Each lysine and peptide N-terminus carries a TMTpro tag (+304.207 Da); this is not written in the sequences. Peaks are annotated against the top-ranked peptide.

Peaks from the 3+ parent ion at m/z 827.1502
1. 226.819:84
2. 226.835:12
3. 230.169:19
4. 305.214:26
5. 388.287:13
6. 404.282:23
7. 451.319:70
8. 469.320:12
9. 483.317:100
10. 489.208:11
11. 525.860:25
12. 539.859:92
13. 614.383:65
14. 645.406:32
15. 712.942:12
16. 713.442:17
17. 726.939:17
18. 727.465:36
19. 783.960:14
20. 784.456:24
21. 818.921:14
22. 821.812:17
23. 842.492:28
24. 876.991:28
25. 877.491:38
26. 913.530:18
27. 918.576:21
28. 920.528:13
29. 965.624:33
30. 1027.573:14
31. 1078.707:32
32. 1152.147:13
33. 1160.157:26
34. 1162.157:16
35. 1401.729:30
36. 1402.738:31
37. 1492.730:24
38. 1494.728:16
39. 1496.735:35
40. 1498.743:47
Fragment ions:
451.319: y1 +K
614.383: y2 +Y
727.465: y3 +L
842.492: y4 +D
913.530: y5 +A
1027.573: y6 +N
1401.729: y9 +PNY
404.282: b1 +V
965.624: b3 +KE
483.317: b3²⁺
1078.707: b4 +I
539.859: b4²⁺
645.406: b6²⁺ +PN
726.939: b7²⁺ +Y
783.960: b8²⁺ +N
876.991: b10²⁺ +AD
489.208: int. PNYN
305.214: cleaved tag
784.456: b8²⁺ M+1
877.491: b10²⁺ M+1
1402.738: y9 M+1
Match: VKEIPNYNADLYK (99%)
Molecular formula: C96[13C]21H186N20[15N]6O31
Calculated monoisotopic mass: 2478.4304 Da
Intensity explained: 64%
Cleavages seen: 10 of 12
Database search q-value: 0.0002
Protein match: PtrB protein (ptrB, Q6MII2)
Position in protein: 420-432
Protein's organism: Bdellovibrio bacteriovorus
Precursor neutral mass: 2478.429 Da
Order not fixed by the main ion series: K2-E3, P5-N6

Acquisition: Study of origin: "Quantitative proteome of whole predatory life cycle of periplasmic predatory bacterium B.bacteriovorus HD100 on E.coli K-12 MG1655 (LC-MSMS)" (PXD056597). The material is from Bdellovibrio bacteriovorus HD100. Sample conditions: strain: HD100 and K-12 MG1655; material: cell pellet; genotype: wild type; medium: Ca/HEPES buffer. The digestion used trypsin. Spectrometer: Orbitrap Fusion Lumos.